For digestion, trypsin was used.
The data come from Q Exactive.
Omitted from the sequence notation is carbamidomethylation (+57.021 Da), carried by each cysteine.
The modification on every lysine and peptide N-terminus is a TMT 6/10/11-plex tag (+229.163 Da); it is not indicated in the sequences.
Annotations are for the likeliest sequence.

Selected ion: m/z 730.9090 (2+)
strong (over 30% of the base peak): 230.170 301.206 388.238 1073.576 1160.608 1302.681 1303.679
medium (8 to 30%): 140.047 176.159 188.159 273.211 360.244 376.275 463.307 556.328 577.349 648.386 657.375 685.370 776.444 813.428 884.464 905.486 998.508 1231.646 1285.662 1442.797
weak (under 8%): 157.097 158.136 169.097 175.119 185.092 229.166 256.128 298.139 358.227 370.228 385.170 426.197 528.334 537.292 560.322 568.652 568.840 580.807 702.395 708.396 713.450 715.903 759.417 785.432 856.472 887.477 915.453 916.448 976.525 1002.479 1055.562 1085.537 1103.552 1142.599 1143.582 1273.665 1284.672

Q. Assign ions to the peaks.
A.
* 157.097 = int(SP-28)
* 169.097 = int(PA)
* 185.092 = int(SP)
* 230.170 = whole tag
* 256.128 = int(SPA)
* 273.211 = a1
* 298.139 = int(PAE)
* 301.206 = b1
* 360.244 = a2
* 370.228 = b2-18
* 376.275 = y1
* 385.170 = int(SPAE)
* 388.238 = b2
* 426.197 = int(PAEQ)
* 463.307 = y2
* 528.334 = a4
* 537.292 = y8(2+)
* 556.328 = b4
* 560.322 = y3-17
* 577.349 = y3
* 580.807 = y9(2+)
* 648.386 = y4
* 657.375 = a5
* 685.370 = b5
* 759.417 = y5-17
* 776.444 = y5
* 785.432 = a6
* 813.428 = b6
* 856.472 = a7
* 884.464 = b7
* 887.477 = y6-18
* 905.486 = y6
* 976.525 = y7
* 998.508 = b8
* 1055.562 = y8-18
* 1073.576 = y8
* 1085.537 = b9
* 1142.599 = y9-18
* 1143.582 = y9-17
* 1160.608 = y9

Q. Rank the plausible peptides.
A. ASPAEQANSK (99%)

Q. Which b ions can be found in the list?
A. b1, b2, b4, b5, b6, b7, b8 and b9.

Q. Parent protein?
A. Serine/arginine-rich splicing factor 2 (NEMVEDRAFT_v1g244349, A7SCR4), residues 211 to 220.